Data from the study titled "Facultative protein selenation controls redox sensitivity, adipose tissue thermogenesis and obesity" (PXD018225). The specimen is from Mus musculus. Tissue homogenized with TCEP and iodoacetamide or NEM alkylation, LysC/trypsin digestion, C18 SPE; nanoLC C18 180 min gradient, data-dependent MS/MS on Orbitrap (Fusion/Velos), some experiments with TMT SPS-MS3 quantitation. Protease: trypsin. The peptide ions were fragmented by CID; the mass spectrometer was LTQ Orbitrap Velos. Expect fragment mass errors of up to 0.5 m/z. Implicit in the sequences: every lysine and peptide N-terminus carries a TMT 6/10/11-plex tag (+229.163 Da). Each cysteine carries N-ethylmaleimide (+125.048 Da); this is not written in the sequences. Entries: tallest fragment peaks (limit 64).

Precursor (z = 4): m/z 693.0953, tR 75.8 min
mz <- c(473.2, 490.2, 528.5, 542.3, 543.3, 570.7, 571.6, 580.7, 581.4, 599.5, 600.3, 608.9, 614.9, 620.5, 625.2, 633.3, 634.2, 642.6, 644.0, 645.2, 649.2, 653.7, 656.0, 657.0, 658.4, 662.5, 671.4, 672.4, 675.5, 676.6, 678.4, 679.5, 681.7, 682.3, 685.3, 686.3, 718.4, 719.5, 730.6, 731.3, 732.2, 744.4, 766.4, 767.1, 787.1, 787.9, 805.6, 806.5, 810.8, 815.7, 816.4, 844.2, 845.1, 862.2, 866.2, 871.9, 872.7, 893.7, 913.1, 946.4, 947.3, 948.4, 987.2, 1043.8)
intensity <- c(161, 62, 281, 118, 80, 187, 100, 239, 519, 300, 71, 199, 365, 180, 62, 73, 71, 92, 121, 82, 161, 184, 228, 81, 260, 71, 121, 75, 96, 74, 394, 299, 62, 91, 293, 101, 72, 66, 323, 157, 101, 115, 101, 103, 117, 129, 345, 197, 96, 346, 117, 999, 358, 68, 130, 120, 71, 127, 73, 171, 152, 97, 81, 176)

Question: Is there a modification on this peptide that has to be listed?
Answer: Modifications to report: none.

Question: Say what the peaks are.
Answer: 730.6 = y12++; 787.1 = y13++; 815.7 = y14++; 844.2 = y15++; 490.2 = b2; 718.4 = b3; 946.4 = b4; 542.3 = b5++; 599.5 = b7++; 656.0 = b8++; 805.6 = b11++; 862.2 = b12++

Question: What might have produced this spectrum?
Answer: IFCCHGGLSPDLQSMEQIRR 99%